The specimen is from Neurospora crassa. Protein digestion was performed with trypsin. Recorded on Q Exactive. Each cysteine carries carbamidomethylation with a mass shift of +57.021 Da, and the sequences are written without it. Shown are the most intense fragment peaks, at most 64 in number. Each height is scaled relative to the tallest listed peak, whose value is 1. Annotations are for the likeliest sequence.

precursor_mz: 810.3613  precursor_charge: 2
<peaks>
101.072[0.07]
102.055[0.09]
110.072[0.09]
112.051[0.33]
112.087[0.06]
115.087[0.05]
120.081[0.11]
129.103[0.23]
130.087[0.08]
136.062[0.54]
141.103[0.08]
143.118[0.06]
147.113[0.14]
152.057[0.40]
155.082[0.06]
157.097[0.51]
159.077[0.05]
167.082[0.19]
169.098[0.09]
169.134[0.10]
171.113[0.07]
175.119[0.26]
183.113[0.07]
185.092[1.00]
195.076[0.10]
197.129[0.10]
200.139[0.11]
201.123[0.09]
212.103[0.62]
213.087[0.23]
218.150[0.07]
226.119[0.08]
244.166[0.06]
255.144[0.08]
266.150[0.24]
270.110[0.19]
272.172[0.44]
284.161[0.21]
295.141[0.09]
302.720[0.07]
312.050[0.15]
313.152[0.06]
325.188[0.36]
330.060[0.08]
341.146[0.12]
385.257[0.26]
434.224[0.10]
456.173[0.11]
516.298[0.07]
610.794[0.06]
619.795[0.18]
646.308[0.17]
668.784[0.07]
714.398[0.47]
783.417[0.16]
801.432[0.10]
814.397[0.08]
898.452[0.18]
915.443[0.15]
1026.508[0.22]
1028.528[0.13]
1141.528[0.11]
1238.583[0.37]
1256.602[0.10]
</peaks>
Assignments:
112.087  immonium R-NH3
157.097  a2+
167.082  b2-H2O+
169.134  internal-PV-CO
175.119  y1+
185.092  b2+
197.129  internal-PV
213.087  internal-PD
255.144  y2-NH3+
266.150  b3-H2O+
270.110  internal-PDG
272.172  y2+
284.161  b3+
341.146  internal-PDGA
385.257  y3+
456.173  internal-PDGAD
516.298  y4+
619.795  y12-H3PO4++
668.784  y12++
714.398  y6+
783.417  y7-H3PO4+
898.452  y8-H3PO4+
1026.508  y10-H3PO4+
1141.528  y11-H3PO4+
1238.583  y12-H3PO4+
Top hit: SPVPDGADS[Phospho]PTMLPR
Probability correct: 99%
Theoretical neutral mass: 1618.7062 Da | Mass error: +1.1 ppm | Matched intensity: 52% | Cleavages seen: 7 of 14 | Species: Neurospora crassa | Measured neutral mass: 1618.708 Da | Residues the ladder does not order: S1-P2, P4-S9, P10-T11